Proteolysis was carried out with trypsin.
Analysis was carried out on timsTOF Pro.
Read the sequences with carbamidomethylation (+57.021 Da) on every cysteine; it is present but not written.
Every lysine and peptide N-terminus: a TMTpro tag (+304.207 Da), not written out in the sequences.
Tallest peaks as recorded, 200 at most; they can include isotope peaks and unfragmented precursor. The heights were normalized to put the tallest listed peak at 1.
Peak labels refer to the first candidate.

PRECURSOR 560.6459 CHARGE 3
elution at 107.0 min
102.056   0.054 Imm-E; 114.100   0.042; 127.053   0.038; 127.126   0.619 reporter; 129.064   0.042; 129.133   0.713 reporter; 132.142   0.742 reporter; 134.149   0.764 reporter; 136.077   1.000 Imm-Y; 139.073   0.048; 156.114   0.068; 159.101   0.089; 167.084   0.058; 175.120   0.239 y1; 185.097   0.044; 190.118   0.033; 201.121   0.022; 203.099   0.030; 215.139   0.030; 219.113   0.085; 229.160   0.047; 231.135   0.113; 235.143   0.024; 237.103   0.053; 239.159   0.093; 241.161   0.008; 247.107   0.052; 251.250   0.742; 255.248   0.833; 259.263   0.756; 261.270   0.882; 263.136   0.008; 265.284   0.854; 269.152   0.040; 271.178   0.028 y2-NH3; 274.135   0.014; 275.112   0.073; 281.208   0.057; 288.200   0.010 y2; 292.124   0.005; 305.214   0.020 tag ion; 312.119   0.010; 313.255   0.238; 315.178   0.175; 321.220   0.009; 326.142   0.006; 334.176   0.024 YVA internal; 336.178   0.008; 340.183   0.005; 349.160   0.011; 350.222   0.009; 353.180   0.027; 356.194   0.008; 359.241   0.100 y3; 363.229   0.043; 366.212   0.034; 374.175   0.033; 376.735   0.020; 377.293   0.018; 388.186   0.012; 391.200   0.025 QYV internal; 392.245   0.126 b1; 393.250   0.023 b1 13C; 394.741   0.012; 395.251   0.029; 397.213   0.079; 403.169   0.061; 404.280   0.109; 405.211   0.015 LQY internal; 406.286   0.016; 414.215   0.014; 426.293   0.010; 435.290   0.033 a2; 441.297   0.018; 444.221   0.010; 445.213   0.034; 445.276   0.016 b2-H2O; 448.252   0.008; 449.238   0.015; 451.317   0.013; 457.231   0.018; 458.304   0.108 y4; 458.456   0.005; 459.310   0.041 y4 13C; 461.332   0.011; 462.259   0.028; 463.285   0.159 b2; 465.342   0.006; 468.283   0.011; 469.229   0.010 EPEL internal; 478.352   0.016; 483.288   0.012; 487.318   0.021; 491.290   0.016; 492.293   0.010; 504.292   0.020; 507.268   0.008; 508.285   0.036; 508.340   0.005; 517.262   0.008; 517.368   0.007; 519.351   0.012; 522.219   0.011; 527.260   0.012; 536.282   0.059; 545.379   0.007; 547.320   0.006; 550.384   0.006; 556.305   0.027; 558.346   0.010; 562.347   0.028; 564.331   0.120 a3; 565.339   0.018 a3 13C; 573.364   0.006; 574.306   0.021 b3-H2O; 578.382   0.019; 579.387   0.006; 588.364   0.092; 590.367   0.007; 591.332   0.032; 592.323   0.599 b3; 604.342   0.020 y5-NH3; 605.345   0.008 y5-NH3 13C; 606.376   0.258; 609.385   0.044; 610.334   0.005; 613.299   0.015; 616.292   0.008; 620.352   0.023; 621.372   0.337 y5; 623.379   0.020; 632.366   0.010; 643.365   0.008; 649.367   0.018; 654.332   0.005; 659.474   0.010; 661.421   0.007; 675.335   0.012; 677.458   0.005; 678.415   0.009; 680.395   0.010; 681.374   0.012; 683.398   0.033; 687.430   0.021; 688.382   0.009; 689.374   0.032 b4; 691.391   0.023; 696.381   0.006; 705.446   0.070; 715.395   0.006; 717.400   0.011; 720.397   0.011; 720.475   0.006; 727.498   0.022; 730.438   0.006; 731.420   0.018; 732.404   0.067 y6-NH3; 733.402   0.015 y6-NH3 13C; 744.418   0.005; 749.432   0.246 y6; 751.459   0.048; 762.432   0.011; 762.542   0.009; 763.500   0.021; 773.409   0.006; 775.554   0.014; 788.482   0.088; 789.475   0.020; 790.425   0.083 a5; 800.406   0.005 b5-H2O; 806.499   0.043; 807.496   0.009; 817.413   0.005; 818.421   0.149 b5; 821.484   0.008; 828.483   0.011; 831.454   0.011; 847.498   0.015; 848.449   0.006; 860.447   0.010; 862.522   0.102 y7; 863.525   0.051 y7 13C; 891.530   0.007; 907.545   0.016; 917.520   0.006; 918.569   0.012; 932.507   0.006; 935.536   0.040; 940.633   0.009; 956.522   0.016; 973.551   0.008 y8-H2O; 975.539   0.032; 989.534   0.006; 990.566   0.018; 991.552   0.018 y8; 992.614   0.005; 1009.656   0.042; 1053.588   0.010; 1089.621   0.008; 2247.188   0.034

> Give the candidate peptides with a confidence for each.
SAEPELQYVALR
ID confidence: 99%